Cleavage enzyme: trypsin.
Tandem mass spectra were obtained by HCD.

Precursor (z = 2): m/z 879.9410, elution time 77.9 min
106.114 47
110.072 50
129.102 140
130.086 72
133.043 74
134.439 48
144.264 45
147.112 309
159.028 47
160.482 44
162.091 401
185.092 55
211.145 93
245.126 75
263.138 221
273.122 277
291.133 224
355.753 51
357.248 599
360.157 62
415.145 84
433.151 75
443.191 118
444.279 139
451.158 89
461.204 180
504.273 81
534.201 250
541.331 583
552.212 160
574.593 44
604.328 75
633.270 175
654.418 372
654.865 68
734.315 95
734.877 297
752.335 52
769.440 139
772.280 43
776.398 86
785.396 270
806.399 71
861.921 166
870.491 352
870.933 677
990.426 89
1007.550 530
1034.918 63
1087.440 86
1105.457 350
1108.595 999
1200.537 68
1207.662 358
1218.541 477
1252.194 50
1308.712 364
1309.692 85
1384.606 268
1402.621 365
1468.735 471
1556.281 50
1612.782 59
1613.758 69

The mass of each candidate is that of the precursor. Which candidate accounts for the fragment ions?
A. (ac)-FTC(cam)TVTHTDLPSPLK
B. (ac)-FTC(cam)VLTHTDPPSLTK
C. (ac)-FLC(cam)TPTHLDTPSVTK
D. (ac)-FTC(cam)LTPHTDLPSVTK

(ac)-FTC(cam)TVTHTDLPSPLK, listed as A. Ion types: b and y; matched: 26 for A, 9 for B, 3 for C and 9 for D.

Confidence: confident
Peak labels: {"147.112": "y1", "357.248": "y3", "444.279": "y4", "541.331": "y5", "654.418": "y6", "769.440": "y7", "870.491": "y8", "1007.550": "y9", "504.273": "y9^2", "1108.595": "y10", "1207.662": "y11", "604.328": "y11^2", "1308.712": "y12", "654.865": "y12^2", "1468.735": "y13", "734.877": "y13^2", "785.396": "y14^2", "291.133": "b2", "451.158": "b3", "552.212": "b4", "752.335": "b6", "990.426": "b8", "1105.457": "b9", "1218.541": "b10", "1402.621": "b12", "1612.782": "b14", "129.102": "y1-18", "130.086": "y1-17", "776.398": "y14-18^2", "273.122": "b2-18", "433.151": "b3-18", "534.201": "b4-18", "633.270": "b5-18", "734.315": "b6-18", "1087.440": "b9-18", "1200.537": "b10-18", "1384.606": "b12-18", "162.091": "a1", "263.138": "a2", "870.933": "parent-18^2", "185.092": "int PS", "211.145": "int LP", "110.072": "H immonium", "133.043": "C(cam) immonium"}